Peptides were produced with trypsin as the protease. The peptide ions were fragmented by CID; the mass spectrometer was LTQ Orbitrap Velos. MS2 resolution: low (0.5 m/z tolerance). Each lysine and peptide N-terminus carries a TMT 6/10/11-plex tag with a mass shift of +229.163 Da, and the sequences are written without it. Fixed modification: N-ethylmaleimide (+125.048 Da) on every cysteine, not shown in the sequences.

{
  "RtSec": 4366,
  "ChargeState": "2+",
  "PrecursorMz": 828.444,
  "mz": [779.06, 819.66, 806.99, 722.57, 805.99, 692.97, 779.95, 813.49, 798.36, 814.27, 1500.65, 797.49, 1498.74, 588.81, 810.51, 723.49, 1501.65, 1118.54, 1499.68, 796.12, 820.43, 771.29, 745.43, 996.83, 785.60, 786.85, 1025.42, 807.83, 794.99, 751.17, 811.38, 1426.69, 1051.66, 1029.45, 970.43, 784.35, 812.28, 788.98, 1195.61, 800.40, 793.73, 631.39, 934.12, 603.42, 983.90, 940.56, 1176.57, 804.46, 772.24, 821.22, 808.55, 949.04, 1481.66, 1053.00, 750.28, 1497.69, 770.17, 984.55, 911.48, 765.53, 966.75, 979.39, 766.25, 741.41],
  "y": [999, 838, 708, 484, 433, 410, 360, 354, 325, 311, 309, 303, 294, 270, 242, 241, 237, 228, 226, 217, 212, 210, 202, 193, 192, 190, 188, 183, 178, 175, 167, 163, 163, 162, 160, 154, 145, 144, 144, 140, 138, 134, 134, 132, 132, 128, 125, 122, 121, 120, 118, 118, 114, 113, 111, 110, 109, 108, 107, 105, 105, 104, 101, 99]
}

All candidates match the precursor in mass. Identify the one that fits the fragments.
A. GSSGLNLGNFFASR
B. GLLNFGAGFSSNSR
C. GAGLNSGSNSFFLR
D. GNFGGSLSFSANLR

A, peptide GSSGLNLGNFFASR. Tally of matched b and y ions: 10 for A, 2 for B, 2 for C and 3 for D.

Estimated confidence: 0.99
Explained peaks: 603.42 is a5+, 631.39 is b5+, 741.41 is y6+, 745.43 is b6+, 798.36 is y7+, 819.66 is precursor-H2O++, 911.48 is y8+, 1025.42 is y9+, 1029.45 is b9+, 1176.57 is b10+, 1195.61 is y11+, 1481.66 is b13+